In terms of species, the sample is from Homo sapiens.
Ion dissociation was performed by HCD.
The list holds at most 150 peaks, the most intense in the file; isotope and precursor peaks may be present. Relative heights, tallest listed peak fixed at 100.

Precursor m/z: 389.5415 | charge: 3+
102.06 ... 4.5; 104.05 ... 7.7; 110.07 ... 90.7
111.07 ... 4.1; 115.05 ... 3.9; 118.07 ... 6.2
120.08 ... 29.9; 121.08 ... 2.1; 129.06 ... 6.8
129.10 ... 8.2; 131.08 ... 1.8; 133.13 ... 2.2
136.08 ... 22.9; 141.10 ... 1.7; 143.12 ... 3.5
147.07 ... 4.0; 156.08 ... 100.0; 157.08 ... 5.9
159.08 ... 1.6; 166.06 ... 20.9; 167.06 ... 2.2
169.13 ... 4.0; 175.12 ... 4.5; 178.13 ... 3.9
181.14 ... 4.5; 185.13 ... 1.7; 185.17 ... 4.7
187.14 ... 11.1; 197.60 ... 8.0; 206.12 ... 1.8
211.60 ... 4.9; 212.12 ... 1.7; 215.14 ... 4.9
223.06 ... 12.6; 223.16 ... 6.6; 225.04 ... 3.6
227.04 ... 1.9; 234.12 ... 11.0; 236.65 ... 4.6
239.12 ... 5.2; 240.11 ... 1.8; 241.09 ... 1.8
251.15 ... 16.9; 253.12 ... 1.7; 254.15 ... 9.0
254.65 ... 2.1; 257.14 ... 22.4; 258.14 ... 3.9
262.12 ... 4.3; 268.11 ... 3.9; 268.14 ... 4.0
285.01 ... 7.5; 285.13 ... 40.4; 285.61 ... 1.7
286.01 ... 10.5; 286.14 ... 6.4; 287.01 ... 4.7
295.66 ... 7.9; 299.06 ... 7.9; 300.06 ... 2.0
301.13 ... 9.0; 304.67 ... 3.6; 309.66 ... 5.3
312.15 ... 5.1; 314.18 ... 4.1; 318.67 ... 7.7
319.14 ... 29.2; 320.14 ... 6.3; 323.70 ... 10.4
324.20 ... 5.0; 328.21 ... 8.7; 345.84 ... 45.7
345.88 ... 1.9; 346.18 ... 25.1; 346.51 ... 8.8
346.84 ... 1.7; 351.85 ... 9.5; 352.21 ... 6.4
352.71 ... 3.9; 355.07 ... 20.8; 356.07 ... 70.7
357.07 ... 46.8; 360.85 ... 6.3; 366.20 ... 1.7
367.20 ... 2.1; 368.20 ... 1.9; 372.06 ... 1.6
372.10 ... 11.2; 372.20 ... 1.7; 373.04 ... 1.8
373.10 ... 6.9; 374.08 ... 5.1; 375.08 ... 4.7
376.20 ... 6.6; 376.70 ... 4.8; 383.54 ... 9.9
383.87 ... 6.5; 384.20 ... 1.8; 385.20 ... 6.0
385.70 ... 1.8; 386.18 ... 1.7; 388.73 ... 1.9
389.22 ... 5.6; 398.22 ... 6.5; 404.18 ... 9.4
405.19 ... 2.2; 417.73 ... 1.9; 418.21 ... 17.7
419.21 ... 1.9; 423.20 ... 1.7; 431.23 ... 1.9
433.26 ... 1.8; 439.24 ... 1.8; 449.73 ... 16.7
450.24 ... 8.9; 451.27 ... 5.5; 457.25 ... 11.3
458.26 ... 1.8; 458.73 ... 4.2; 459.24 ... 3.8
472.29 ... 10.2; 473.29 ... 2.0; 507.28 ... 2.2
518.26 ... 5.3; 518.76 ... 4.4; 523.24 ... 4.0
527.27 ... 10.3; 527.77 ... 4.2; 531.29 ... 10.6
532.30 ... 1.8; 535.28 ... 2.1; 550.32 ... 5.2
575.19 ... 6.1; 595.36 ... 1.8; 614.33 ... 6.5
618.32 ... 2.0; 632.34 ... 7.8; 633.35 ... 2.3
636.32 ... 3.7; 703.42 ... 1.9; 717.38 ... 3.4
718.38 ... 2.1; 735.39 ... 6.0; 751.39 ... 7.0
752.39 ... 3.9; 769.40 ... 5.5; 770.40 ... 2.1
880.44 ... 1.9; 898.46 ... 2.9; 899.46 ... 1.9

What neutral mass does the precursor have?
The value is 1165.603 Da, the product of (m/z − 1.00728) and 3.

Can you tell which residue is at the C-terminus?
Residue: histidine (H).

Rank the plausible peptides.
IHFHTLVYH
Confidence in the match: 99%
Also possible: none

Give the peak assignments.
y1 156.08, y2 319.14, y3 418.21, y4 531.29, y5 632.34, y6 769.40, y6^2 385.20, y6^3 257.14, y7^2 458.73, y8^2 527.27, y8^3 351.85, b2 251.15, b3 398.22, b4 535.28, b4^2 268.14, b5 636.32, b5^2 318.67, y2-H2O 301.13, y5-H2O 614.33, y6-H2O 751.39, y6-H2O^2 376.20, y7-H2O 898.46, y7-H2O^2 449.73, y8-H2O^2 518.26, b5-H2O 618.32, b5-H2O^2 309.66, b6-H2O^2 366.20, a2 223.16, a4 507.28, precursor-H2O^3 383.54, TL-CO internal 187.14, TL internal 215.14, HF internal 285.13, FHT internal 386.18, HTLV internal 451.27, HFHT internal 523.24, immonium H 110.07, immonium F 120.08, immonium Y 136.08, immonium H 13C 111.07, immonium F 13C 121.08, y1 13C 157.08, HF internal 13C 286.14, y2 13C 320.14, y6-H2O^2 13C 376.70, precursor-H2O^3 13C 383.87, precursor-H2O^3 13C2 384.20, y6^2 13C 385.70, y3 13C 419.21, y7-H2O^2 13C 450.24, y8-H2O^2 13C 518.76, y8^2 13C 527.77, y6-H2O 13C 752.39, y6 13C 770.40, y7-H2O 13C 899.46